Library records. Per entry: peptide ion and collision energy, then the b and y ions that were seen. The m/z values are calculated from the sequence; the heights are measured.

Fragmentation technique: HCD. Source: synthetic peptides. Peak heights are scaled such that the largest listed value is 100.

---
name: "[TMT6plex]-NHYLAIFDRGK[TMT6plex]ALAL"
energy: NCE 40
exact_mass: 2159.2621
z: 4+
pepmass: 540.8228
m_z: [132.10,203.14,241.14,316.22,322.67,344.21,379.21,414.73,479.32,481.27,506.32,536.84,606.36,610.37,653.38,666.91,702.43,758.97,801.54,828.46,840.51,887.51]
height: [4,3,18,5,20,43,8,5,17,100,4,3,3,18,2,16,54,27,4,2,2,1]
annotation: ["y1","y2","b2++","y3","b3++","b1","b4++","b5++","y7++","b2","y12+++","y8++","y14+++","y9++","b13+++","y10++","y11++","y12++","y6","b5","y13++","b11++"]

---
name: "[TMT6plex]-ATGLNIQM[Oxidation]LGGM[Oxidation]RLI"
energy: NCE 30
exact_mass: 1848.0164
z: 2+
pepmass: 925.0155
m_z: [301.21,402.26,459.28,572.36,662.37,686.40,799.49,802.93,859.47,927.55]
height: [100,50,33,50,17,50,50,33,33,33]
annotation: ["b1","b2","b3","b4","y6","b5","b6","b13++","b14++","b7"]

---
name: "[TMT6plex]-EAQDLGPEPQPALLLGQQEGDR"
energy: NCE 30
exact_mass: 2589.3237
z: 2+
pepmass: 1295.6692
m_z: [175.12,347.17,359.21,430.25,476.21,558.31,673.34,786.42,789.35,843.44,902.43,1015.52,1069.54,1128.60,1296.69,1462.74,1521.80,1575.82,1688.91,1747.90,1804.92,1918.00]
height: [5,3,3,2,1,3,17,9,4,7,3,3,10,1,100,1,8,1,1,3,4,3]
annotation: ["y1","y3","b1","b2","y4","b3","b4","b5","y7","b6","y8","y9","b8","y10","y12","b12","y14","b13","b14","y16","y17","y18"]

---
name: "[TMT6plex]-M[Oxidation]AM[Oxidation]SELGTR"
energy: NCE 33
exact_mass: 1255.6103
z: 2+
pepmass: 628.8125
m_z: [175.12,333.19,377.21,446.27,448.24,575.31,662.35,811.35,880.42,924.44,981.46]
height: [63,6,23,100,9,32,17,21,15,7,5]
annotation: ["y1","y3","b1","y4","b2","y5","y6","b5","y8","b6","b7"]

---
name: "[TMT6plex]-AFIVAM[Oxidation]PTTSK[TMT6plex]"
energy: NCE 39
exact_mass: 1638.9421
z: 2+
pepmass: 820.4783
m_z: [301.21,376.28,448.28,463.31,561.36,564.36,660.43,665.40,731.47,762.46,878.50,909.49,980.53]
height: [59,25,100,27,86,24,57,5,52,71,4,2,2]
annotation: ["b1","y1","b2","y2","b3","y3","b4","y4","b5","y5","b6","y6","y7"]